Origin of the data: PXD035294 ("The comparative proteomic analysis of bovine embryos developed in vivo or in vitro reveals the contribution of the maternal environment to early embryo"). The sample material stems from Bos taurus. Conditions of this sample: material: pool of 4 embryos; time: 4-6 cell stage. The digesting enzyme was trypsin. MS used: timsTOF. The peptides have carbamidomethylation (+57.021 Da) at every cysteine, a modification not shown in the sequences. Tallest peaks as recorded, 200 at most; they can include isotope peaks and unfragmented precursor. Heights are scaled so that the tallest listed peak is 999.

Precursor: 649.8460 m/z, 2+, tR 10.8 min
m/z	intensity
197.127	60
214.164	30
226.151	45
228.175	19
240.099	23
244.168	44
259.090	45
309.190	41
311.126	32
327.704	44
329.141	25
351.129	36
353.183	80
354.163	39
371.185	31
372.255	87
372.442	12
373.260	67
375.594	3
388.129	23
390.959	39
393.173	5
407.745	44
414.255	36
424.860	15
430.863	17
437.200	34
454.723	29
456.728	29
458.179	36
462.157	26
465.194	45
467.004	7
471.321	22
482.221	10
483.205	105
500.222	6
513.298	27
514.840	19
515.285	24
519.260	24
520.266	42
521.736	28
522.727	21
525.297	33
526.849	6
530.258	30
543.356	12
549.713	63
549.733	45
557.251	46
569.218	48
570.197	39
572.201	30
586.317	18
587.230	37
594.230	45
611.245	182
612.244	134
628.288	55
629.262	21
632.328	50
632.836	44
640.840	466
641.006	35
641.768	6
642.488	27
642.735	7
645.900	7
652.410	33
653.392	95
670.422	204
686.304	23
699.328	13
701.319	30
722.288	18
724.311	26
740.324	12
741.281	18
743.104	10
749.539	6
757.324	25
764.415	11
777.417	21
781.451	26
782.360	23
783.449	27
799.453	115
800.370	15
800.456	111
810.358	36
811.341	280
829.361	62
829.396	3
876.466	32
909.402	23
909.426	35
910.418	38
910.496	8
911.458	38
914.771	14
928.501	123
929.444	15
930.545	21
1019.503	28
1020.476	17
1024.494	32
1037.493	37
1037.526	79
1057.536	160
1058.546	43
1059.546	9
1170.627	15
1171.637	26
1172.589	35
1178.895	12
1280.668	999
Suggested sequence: QLEEEQAVKPK
Assignment confidence: almost certain, 99%
Lower-ranked matches: none found
Molecular formula: C56H95N15O20
Theoretical neutral mass: 1297.6878 Da
Precursor mass error: -8.0 ppm
Explained intensity: 38%
Protein match: G2/mitotic-specific cyclin-B1 (CCNB1, Q1LZG6)
Organism: Bos taurus
Precursor neutral mass: 1297.677 Da
Peak labels: 640.840 -> parent-H2O(2+), 811.341 -> b7-NH3, 670.422 -> y6, 1057.536 -> y9, 928.501 -> y8, 799.453 -> y7, 800.456 -> y7 iso1, 483.205 -> b4-NH3, 653.392 -> y6-NH3, 372.255 -> y3, 226.151 -> y2-H2O, 1058.546 -> y9 iso1, 520.266 -> y9-H2O(2+), 354.163 -> b3-NH3, 911.458 -> y8-NH3, 810.358 -> b7-H2O, 458.179 -> int EEQA, 909.426 -> b8-H2O, 371.185 -> b3, 781.451 -> y7-H2O, 329.141 -> int EQA, 757.324 -> b6, 519.260 -> b9-H2O(2+), 388.129 -> int EEE, 471.321 -> y4, 629.262 -> b5, 1170.627 -> y10, 482.221 -> b4-H2O, 1059.546 -> y9 iso2, 910.496 -> y8-H2O, 500.222 -> b4